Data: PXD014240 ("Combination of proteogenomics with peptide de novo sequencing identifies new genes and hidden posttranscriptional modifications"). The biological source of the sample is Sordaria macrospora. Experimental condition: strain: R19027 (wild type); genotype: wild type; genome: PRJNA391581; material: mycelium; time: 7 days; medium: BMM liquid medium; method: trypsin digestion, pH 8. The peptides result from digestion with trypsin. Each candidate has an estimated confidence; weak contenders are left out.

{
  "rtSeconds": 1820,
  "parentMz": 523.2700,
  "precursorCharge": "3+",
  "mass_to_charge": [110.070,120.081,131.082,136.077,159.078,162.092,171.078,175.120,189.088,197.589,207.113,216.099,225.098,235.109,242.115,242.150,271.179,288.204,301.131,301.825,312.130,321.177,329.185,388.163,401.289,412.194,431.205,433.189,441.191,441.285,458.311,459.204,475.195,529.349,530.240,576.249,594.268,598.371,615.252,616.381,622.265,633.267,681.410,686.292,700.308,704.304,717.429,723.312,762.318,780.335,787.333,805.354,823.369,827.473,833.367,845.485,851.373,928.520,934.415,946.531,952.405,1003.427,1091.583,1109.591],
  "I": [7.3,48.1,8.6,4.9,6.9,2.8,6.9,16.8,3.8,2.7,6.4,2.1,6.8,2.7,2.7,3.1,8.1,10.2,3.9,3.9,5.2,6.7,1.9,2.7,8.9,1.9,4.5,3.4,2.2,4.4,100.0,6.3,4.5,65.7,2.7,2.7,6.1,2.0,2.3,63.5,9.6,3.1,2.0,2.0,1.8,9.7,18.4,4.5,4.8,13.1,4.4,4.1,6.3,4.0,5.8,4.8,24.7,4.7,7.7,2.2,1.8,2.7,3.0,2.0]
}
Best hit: FSSHYTGATSAGLIR (highly likely)
PTMs: none | Formula: C69H106N20O22 | Precursor error: +5.8 ppm | Intensity explained: 88% | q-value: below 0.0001 | Precursor neutral mass: 1566.788 Da
Matched peaks: y1 +R (175.120), y2 +I (288.204), y3 +L (401.289), y4 +G (458.311), y5 +A (529.349), y6 +S (616.381), y7 +T (717.429), y9 +GA (845.485), y10 +T (946.531), y11 +Y (1109.591), b2 +FS (235.109), b4 +SH (459.204), b5 +Y (622.265), b6 +T (723.312), b7 +G (780.335), b8 +A (851.373), y2-NH3 (271.179), y4-NH3 (441.285), y6-H2O (598.371), y9-H2O (827.473), y10-H2O (928.520), y11-H2O (1091.583), b4-H2O (441.191), b7-H2O (762.318), b8-H2O (833.367), b9-H2O (934.415), a2 (207.113), a4 (431.205), a5 (594.268), internal TG-CO (131.082), internal TG (159.078), internal TS-H2O (171.078), internal TS (189.088), internal SAG (216.099), internal SH (225.098), internal AGL (242.150), internal HY (301.131), internal SSH (312.130), internal SAGL (329.185), internal SHY (388.163), internal SSHY (475.195), imm H (110.070), imm F (120.081), imm Y (136.077)